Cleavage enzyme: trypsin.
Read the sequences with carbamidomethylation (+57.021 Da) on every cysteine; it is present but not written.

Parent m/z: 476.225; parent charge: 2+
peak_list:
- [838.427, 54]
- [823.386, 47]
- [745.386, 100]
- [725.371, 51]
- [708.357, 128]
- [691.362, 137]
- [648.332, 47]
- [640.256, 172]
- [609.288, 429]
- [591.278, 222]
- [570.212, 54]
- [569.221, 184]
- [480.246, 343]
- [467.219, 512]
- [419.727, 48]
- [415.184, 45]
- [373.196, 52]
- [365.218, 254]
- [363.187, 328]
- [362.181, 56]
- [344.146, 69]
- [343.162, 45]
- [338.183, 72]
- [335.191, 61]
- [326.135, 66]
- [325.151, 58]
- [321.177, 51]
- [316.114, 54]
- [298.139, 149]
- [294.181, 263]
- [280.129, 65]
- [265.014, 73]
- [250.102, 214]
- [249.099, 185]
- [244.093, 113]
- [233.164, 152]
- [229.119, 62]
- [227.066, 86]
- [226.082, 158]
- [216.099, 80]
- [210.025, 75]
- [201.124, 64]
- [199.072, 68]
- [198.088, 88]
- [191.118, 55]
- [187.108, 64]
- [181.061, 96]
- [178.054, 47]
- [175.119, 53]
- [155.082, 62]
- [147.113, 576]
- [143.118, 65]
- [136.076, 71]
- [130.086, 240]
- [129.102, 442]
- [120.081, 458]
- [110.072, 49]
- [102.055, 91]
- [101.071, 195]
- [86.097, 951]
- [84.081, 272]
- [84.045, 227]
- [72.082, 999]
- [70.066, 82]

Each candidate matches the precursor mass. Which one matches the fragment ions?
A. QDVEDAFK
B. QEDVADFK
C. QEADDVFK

(A)
b and y ions matched to peaks: 9 for A, 4 for B and 3 for C.

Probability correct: 99%
Annotated peaks: immonium V at 72.082, immonium E-H2O at 84.045, immonium K-NH3 at 84.081, a1 at 101.071, immonium E at 102.055, immonium F at 120.081, y1-H2O at 129.102, y1-NH3 at 130.086, y1 at 147.113, int VE-CO at 201.124, a2 at 216.099, b2-H2O at 226.082, b2-NH3 at 227.066, int VE at 229.119, b2 at 244.093, y2 at 294.181, int EDA at 316.114, b3-H2O at 325.151, b3-NH3 at 326.135, b3 at 343.162, int DVE at 344.146, y3 at 365.218, int VEDA at 415.184, precursor-H2O^2 at 467.219, y4 at 480.246, b5-H2O at 569.221, y5-H2O at 591.278, y5 at 609.288, b6-H2O at 640.256, y6 at 708.357, y7 at 823.386